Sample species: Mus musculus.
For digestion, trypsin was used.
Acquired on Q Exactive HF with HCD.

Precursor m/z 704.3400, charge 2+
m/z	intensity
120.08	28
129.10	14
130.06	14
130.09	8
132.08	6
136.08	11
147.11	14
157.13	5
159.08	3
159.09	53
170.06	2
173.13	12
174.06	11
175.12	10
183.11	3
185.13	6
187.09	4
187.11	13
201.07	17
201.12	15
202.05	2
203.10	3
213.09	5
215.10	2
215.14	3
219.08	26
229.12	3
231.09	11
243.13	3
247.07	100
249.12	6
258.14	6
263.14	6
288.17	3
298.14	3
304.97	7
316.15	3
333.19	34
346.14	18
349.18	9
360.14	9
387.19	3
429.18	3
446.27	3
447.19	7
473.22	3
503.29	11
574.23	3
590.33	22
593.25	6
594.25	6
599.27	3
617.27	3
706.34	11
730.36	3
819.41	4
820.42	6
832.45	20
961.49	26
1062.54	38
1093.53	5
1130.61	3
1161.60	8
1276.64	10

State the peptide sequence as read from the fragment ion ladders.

Precursor m/z 704.3400 at 2+ works out to 1406.665 Da neutral mass.

Beginning at water plus a proton (19.018), read the y ions from the C-terminus:
y1 147.11: +128.09 = K
y2 333.19: +186.08 = W
y3 446.27: +113.08 = L/I
y4 503.29: +57.02 = G
y5 590.33: +87.04 = S
y7 832.45: +242.12 = tentatively E + L/I, or K + N, or N + Q, order unknown
y8 961.49: +129.04 = E
y9 1062.54: +101.05 = T
y10 1161.60: +99.06 = V
y11 1276.64: +115.04 = D
From: last y ion; to: whole peptide (MH+); difference: 131.03 = M

b ladder (N-terminus first), start = proton (1.007):
b2 247.07: +246.06 = tentatively D + M, order unknown
b3 346.14: +99.07 = V
b4 447.19: +101.05 = T

From these steps alone: MDVTE<gap 242.12>SGLWK. Each L may be isoleucine.

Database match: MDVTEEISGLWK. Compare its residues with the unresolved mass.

EI accounts for the 242.12 gap (calc. 242.127).
The whole peptide comes to 1406.675 Da, against 1406.665 measured.

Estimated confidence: 0.99
Fragment assignments:
147.11: y1
333.19: y2
446.27: y3
503.29: y4
590.33: y5
832.45: y7
961.49: y8
1062.54: y9
1161.60: y10
1276.64: y11
247.07: b2
346.14: b3
447.19: b4
129.10: y1-H2O
130.09: y1-NH3
429.18: b4-H2O
219.08: a2
173.13: internal VT-CO
183.11: internal VT-H2O
187.11: internal DV-CO
201.12: internal VT
203.10: internal TE-CO
213.09: internal TE-H2O
215.10: internal DV
215.14: internal EI-CO
231.09: internal TE
243.13: internal EI
258.14: internal ISG
360.14: internal TEE
387.19: internal EISG
473.22: internal TEEI
159.09: imm W